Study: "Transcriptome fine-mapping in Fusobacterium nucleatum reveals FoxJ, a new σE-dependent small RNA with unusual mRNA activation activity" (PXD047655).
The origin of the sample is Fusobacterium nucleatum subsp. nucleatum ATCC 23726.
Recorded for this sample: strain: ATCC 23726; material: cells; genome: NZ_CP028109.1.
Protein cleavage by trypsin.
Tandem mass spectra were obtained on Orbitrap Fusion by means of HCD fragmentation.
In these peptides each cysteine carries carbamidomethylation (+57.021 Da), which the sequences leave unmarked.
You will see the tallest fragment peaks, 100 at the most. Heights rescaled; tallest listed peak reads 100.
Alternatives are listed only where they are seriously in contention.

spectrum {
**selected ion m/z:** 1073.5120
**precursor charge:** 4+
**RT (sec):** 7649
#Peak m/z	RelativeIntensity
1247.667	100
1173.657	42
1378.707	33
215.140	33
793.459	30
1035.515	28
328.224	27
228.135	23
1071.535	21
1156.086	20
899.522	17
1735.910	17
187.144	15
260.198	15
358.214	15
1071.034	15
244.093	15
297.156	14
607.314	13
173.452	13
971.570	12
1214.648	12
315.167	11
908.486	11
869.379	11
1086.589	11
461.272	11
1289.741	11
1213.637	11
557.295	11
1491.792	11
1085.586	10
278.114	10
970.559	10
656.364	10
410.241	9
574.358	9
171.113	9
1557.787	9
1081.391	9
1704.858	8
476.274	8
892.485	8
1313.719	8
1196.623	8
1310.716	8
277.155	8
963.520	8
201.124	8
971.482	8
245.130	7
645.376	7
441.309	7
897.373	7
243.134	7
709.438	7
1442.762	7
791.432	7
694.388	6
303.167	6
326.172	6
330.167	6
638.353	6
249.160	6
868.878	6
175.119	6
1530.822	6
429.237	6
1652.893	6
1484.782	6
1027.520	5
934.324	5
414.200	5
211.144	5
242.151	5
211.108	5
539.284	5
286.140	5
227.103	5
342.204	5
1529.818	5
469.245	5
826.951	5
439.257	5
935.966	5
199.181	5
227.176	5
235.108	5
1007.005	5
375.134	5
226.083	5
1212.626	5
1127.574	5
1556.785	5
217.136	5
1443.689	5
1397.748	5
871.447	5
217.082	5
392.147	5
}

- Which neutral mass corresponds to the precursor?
  Applying (m/z − 1.00728) × 4 yields 4290.019 Da.

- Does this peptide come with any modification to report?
  None.

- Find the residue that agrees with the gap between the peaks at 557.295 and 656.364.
  A difference of 99.069 is observed; it matches valine (V), residue mass 99.068.

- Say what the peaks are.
  260.198: y2 +IK, 476.274: y4 +SE, 607.314: y5 +M, 791.432: y7 +AI, 892.485: y8 +T, 963.520: y9 +A, 1173.657: y11 +PL, 1310.716: y12 +H, 1397.748: y13 +S, 1484.782: y14 +S, 871.447: y16(2+) +EQ, 935.966: y17(2+) +E, 971.482: y18(2+) +A, 1007.005: y19(2+) +A, 1035.515: y20(2+) +G, 1071.034: y21(2+) +A, 1127.574: y22(2+) +L, 1156.086: y23(2+) +G, 1212.626: y24(2+) +I, 228.135: b2 +VQ, 315.167: b3 +S, 557.295: b5 +IE, 656.364: b6 +V, 211.108: b2-NH3, 297.156: b3-H2O, 410.241: b4-H2O, 539.284: b5-H2O, 638.353: b6-H2O, 242.151: int(GLA), 330.167: int(SIE), 342.204: int(IEV), 375.134: int(NEM), 429.237: int(SIEV), 1071.535: y21(2+) M+1

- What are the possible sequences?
  VQSIEVFDNNMSENEMIGLAGAAEEQSSHPLATAIMSEIK
Chance of being right: 0.99
Likely interfering peptide: TLIIFDEVQDAPEVINSLK (2+, m/z 1072.58): 215.140: b2, 328.224: b3, 441.309: b4, 461.272: y4, 574.358: y5, 899.522: y8, 970.559: y9, 1085.586: y10, 1213.637: y11, 1556.785: y14